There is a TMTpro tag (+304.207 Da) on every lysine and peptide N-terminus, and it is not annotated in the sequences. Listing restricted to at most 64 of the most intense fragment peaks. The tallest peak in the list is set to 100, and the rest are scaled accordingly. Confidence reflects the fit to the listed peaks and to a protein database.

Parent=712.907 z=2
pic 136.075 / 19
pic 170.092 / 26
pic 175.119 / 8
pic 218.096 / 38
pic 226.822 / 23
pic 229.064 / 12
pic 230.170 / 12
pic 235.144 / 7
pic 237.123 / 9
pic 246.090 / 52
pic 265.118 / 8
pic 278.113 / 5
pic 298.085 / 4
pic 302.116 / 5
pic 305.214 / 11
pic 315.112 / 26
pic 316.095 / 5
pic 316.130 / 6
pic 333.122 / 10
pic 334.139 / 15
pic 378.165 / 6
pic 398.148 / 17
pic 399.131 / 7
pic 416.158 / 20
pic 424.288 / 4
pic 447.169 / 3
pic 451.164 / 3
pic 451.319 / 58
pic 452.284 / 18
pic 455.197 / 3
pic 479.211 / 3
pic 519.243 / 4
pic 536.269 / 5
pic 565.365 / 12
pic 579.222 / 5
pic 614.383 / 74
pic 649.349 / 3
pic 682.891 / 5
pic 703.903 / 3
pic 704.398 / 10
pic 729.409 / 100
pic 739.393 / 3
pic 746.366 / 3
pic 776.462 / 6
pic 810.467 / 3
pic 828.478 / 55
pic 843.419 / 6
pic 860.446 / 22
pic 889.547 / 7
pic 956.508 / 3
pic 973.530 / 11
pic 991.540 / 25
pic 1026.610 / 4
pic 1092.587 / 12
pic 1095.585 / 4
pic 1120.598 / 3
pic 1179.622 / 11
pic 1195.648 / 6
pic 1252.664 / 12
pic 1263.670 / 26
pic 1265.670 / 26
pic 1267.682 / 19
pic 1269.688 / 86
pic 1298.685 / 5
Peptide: FLPNLHSHR, probability 90%
Modifications: only the fixed ones; Formula: C59[13C]7H102N18[15N]2O15; Calculated mass: 1423.8009 Da; Share of listed intensity explained: 13%; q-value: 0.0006; Neutral mass: 1423.799 Da
Matched peaks: y1 = 175.119 | y4 = 536.269 | y5 = 649.349 | y7 = 860.446 | y8 = 973.530 | b1 = 452.284 | b2 = 565.365 | b4 = 776.462 | b5 = 889.547 | b6 = 1026.610 | y4-NH3 = 519.243 | y6-NH3 = 746.366 | y7-NH3 = 843.419 | y8-NH3 = 956.508 | a1 = 424.288 | precursor-H2O²⁺ = 703.903 | precursor-NH3²⁺ = 704.398 | intact tag = 305.214

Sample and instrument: Proteins were cut into peptides with trypsin. The spectra were recorded on Orbitrap Fusion Lumos.